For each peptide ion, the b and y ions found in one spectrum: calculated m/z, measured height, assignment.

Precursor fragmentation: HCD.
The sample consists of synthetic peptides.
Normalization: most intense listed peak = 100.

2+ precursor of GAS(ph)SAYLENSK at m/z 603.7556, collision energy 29
```
129.066[8] "b2"
147.113[25] "y1"
234.145[8] "y2"
296.064[6] "b3"
348.188[19] "y3"
377.193[16] "y6(2+)"
477.230[25] "y4"
590.314[45] "y5"
753.378[100] "y6"
824.415[32] "y7"
911.447[13] "y8"
1078.445[7] "y9"
```

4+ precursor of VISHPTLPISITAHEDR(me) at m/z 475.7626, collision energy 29
```
189.135[17] "y1"
213.160[10] "b2"
285.635[22] "y4(2+)"
304.162[10] "y2"
318.179[10] "b6(2+)"
321.154[9] "y5(2+)"
371.678[31] "y6(2+)"
374.721[4] "b7(2+)"
384.872[63] "y10(3+)"
428.220[16] "y7(2+)"
433.204[17] "y3"
437.251[15] "b4"
471.736[86] "y8(2+)"
488.600[14] "y13(3+)"
528.278[31] "y9(2+)"
534.286[17] "y14(3+)"
563.297[16] "y15(3+)"
570.263[35] "y4"
576.804[100] "y10(2+)"
600.992[23] "y16(3+)"
633.346[19] "y11(2+)"
635.351[21] "b6"
641.300[31] "y5"
732.396[84] "y13(2+)"
734.420[4] "b14(2+)"
742.348[68] "y6"
748.435[46] "b7"
855.432[16] "y7"
942.464[53] "y8"
1055.548[12] "y9"
1152.601[36] "y10"
```

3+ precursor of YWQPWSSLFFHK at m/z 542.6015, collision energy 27
```
147.113[9] "y1"
284.172[16] "y2"
289.658[1] "y4(2+)"
346.200[5] "y5(2+)"
350.150[54] "b2"
389.716[7] "y6(2+)"
431.240[12] "y3"
433.232[13] "y7(2+)"
478.208[20] "b3"
526.272[9] "y8(2+)"
574.798[100] "y9(2+)"
578.309[30] "y4"
638.827[14] "y10(2+)"
691.393[13] "y5"
731.867[7] "y11(2+)"
778.425[29] "y6"
865.457[53] "y7"
935.405[4] "b7"
1051.536[13] "y8"
1148.589[26] "y9"
```

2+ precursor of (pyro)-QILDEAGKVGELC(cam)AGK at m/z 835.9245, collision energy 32
```
147.113[28] "y1"
204.134[59] "y2"
225.123[5] "b2"
275.171[53] "y3"
338.207[34] "b3"
435.202[53] "y4"
453.234[83] "b4"
481.260[4] "y9(2+)"
509.771[9] "y10(2+)"
545.290[24] "y11(2+)"
548.286[34] "y5"
582.277[35] "b5"
609.811[33] "y12(2+)"
653.314[16] "b6"
667.324[27] "y13(2+)"
677.329[10] "y6"
710.336[9] "b7"
723.867[24] "y14(2+)"
734.350[100] "y7"
833.419[86] "y8"
937.499[24] "b9"
961.514[27] "y9"
994.520[4] "b10"
1018.535[85] "y10"
1089.572[47] "y11"
1123.563[9] "b11"
1218.615[15] "y12"
1236.647[5] "b12"
1333.642[16] "y13"
1446.726[3] "y14"
```

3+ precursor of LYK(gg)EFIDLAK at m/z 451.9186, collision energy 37
```
147.113[62] "y1"
218.150[87] "y2"
260.150[1] "b3(2+)"
277.155[11] "b2"
331.234[47] "y3"
418.232[3] "y7(2+)"
446.261[100] "y4"
539.301[2] "y8(2+)"
559.345[37] "y5"
648.335[5] "b4"
706.413[25] "y6"
795.404[6] "b5"
835.456[19] "y7"
```

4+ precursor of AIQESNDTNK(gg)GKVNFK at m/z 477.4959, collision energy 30
```
147.113[58] "y1"
185.128[55] "b2"
294.181[29] "y2"
313.187[23] "b3"
346.708[17] "y6(2+)"
408.224[33] "y3"
442.230[17] "b4"
460.241[9] "y11(3+)"
467.777[30] "y7(2+)"
489.251[12] "y12(3+)"
507.293[42] "y4"
524.799[90] "y8(2+)"
538.601[10] "b14(3+)"
575.322[89] "y9(2+)"
608.284[31] "b10(2+)"
632.836[100] "y10(2+)"
689.857[45] "y11(2+)"
692.409[67] "y6"
733.373[86] "y12(2+)"
797.895[18] "y13(2+)"
```

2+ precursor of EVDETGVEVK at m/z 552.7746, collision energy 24
```
147.113[27] "y1"
229.118[42] "b2"
246.181[29] "y2"
344.145[5] "b3"
375.224[39] "y3"
381.206[2] "y7(2+)"
438.719[16] "y8(2+)"
473.188[3] "b4"
474.292[11] "y4"
531.314[93] "y5"
574.235[2] "b5"
631.257[5] "b6"
632.361[94] "y6"
730.325[3] "b7"
761.404[23] "y7"
876.431[100] "y8"
975.499[3] "y9"
```

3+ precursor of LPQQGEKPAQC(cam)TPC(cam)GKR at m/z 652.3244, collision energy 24
```
175.119[26] "y1"
211.144[22] "b2"
309.163[17] "y5(2+)"
339.203[9] "b3"
467.261[22] "b4"
587.776[30] "y10(2+)"
617.319[39] "y5"
619.303[13] "b11(2+)"
653.325[13] "b6"
669.827[17] "b12(2+)"
718.366[13] "y6"
744.856[100] "y13(2+)"
808.885[65] "y14(2+)"
872.914[91] "y15(2+)"
878.397[30] "y7"
921.441[22] "y16(2+)"
```

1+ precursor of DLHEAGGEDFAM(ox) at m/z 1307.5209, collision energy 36
```
166.053[6] "y1"
237.090[7] "y2"
366.177[100] "b3"
384.159[5] "y3"
495.220[91] "b4"
499.186[3] "y4"
566.257[49] "b5"
623.278[22] "b6"
680.300[16] "b7"
742.271[3] "y7"
809.342[22] "b8"
813.308[5] "y8"
924.369[35] "b9"
942.351[1] "y9"
1071.438[18] "b10"
1079.410[6] "y10"
1142.475[14] "b11"
```

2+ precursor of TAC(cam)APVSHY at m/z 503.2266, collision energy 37
```
173.092[43] "b2"
182.081[52] "y1"
301.650[16] "y5(2+)"
319.140[81] "y2"
333.123[19] "b3"
406.172[75] "y3"
505.241[14] "y4"
602.293[100] "y5"
673.330[27] "y6"
833.361[13] "y7"
904.398[2] "y8"
```

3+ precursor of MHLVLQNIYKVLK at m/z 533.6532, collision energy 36
```
147.113[31] "y1"
260.197[24] "y2"
269.107[100] "b2"
297.675[1] "b5(2+)"
325.715[2] "y5(2+)"
359.265[22] "y3"
361.705[1] "b6(2+)"
382.191[81] "b3"
418.726[2] "b7(2+)"
439.279[1] "y7(2+)"
481.259[55] "b4"
487.360[15] "y4"
556.800[2] "b9(2+)"
559.850[5] "y9(2+)"
594.343[33] "b5"
650.424[50] "y5"
665.926[2] "y11(2+)"
722.402[16] "b6"
763.508[12] "y6"
836.445[17] "b7"
877.551[17] "y7"
949.529[7] "b8"
1005.609[6] "y8"
1112.592[2] "b9"
1118.693[8] "y9"
```

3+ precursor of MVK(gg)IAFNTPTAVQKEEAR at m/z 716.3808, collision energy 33
```
175.119[18] "y1"
231.116[8] "b2"
246.156[16] "y2"
465.754[7] "y8(2+)"
473.254[36] "b3"
504.241[13] "y4"
516.278[6] "y9(2+)"
564.804[50] "y10(2+)"
586.338[5] "b4"
615.328[17] "y11(2+)"
632.336[19] "y5"
657.375[4] "b5"
672.349[12] "y12(2+)"
745.884[14] "y13(2+)"
760.395[34] "y6"
781.402[27] "y14(2+)"
804.444[6] "b6"
837.944[13] "y15(2+)"
859.463[21] "y7"
930.500[21] "y8"
959.013[8] "y16(2+)"
1031.548[19] "y9"
1128.601[100] "y10"
1229.648[13] "y11"
1343.691[9] "y12"
1490.760[5] "y13"
1561.797[5] "y14"
```

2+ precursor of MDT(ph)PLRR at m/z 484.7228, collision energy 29
```
175.119[25] "y1"
247.075[6] "b2"
271.182[100] "y4(2+)"
331.220[3] "y2"
361.689[17] "y5(2+)"
419.203[12] "y6(2+)"
428.089[12] "b3"
444.304[1] "y3"
541.357[23] "y4"
722.371[11] "y5"
794.327[5] "b6"
837.398[1] "y6"
```